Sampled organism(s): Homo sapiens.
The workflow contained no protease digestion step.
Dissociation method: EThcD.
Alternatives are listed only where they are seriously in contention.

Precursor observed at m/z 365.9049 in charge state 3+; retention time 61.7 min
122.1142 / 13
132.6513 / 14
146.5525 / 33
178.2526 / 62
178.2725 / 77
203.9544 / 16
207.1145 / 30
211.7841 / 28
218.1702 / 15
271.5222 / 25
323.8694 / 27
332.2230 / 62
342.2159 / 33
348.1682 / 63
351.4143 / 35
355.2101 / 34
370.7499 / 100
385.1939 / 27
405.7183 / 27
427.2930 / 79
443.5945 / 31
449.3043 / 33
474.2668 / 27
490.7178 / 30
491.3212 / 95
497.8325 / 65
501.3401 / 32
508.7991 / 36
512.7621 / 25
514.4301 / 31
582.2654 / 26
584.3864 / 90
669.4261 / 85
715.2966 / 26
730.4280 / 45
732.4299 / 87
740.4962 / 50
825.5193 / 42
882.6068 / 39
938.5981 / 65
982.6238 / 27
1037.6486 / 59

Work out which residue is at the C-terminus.
Residue: leucine or isoleucine (L/I).

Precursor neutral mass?
The neutral mass is 1094.693 Da, from (m/z − 1.00728) × 3.

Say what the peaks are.
y7++: 449.3043
y8++: 497.8325
y8+++: 332.2230
z5+: 669.4261
c5+: 584.3864
c6+: 740.4962
c6++: 370.7499
c7++: 427.2930
c8++: 491.3212

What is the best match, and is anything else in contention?
TPLVRRLQL 0.99